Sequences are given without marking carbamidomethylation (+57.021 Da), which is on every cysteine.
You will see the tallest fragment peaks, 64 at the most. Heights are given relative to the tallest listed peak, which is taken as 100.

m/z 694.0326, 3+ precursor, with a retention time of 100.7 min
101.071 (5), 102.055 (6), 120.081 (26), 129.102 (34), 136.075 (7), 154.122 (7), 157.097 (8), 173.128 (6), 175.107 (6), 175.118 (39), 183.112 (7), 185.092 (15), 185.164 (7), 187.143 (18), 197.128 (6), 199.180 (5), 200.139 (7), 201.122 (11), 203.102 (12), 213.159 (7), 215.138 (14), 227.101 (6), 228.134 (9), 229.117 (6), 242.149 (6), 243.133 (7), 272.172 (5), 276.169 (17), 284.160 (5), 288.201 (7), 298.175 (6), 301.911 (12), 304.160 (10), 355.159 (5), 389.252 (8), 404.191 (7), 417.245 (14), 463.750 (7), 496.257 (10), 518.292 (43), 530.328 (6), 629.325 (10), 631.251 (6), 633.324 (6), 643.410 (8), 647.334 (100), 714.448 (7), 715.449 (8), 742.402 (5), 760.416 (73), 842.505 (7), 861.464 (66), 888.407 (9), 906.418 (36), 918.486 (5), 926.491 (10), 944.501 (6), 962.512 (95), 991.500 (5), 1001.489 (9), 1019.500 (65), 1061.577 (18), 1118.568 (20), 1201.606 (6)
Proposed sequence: FKIDQ[Deamidated]DTGLVTTLETLER [fairly confident, 95%]
Modified residues: deamidation on Q5; Molecular formula: C91H150N22O33; Precursor mass error: +1.2 ppm; Matched intensity: 79%; Bond coverage: 13 of 17; Organism: Stylophora pistillata; Residues whose order the peaks leave open: F1-K2, D4-Q5, D6-G8
Identified fragments:
y1 175.12
y2 304.16
y3 417.25
y4 518.29
y5 647.33
y6 760.42
y7 861.46
y8 962.51
y9 1061.58
b2 276.17
b3 389.25
b5 633.32
b8 906.42
b9 1019.50
b10 1118.57
y5-H2O 629.33
y6-H2O 742.40
y8-H2O 944.50
b8-H2O 888.41
b9-H2O 1001.49
b11-H2O 1201.61
a9 991.50
internal VT-CO 173.13
internal TT-CO 175.11
internal VT-H2O 183.11
internal TT-H2O 185.09
internal LV-CO 185.16
internal TL-CO 187.14
internal TL-H2O 197.13
internal VT 201.12
internal TT 203.10
internal LV 213.16
internal TL 215.14
internal ID 229.12
internal LE 243.13
imm. E 102.06
imm. F 120.08

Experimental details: In terms of species, the sample is from Stylophora pistillata. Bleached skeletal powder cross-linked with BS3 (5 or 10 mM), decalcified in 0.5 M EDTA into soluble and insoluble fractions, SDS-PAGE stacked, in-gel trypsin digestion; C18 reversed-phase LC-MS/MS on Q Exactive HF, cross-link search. Protein cleavage by trypsin. Source instrument: Q Exactive HF.